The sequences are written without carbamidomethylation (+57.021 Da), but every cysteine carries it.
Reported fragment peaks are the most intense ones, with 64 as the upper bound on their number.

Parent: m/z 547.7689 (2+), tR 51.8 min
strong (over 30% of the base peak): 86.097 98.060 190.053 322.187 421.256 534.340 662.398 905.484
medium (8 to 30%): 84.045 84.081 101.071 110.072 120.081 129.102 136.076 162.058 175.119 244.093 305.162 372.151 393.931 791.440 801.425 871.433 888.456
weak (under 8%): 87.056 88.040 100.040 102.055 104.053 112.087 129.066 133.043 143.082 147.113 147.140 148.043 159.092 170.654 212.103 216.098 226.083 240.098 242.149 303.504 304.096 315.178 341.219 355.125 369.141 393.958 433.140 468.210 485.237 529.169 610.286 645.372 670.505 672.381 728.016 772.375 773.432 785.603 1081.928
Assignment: (+42.01)-M(+15.99)NEQLVFR - secure
Calculated mass: 1093.5226 Da
Error: +0.6 ppm
Matched intensity: 75%
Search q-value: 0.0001
Protein match: Small ribosomal subunit protein RACK1 (Q8T6T3)
Precursor neutral mass: 1093.523 Da
Residues whose order the peaks leave open: none
What each peak is: 84.045 [imm. E-H2O]; 86.097 [imm. L/I]; 87.056 [imm. N]; 101.071 [imm. Q]; 102.055 [imm. E]; 104.053 [imm. M]; 112.087 [imm. R-NH3]; 120.081 [imm. F]; 162.058 [a1]; 175.119 [y1]; 190.053 [b1]; 216.098 [internal NE-CO]; 226.083 [internal NE-H2O]; 240.098 [b2-CH4SO]; 242.149 [internal QL]; 244.093 [internal NE]; 304.096 [b2]; 305.162 [y2-NH3]; 322.187 [y2]; 341.219 [internal QLV]; 369.141 [b3-CH4SO]; 372.151 [internal NEQ]; 421.256 [y3]; 433.140 [b3]; 485.237 [internal NEQL]; 534.340 [y4]; 610.286 [b5-CH4SO]; 645.372 [y5-NH3]; 662.398 [y5]; 773.432 [y6-H2O]; 791.440 [y6]; 888.456 [y7-NH3]; 905.484 [y7]

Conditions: The sample originates from Schistosoma mansoni. Sample details: material: esophageal fragment; time: adult, 45 days after mouse infection. Enzyme: trypsin.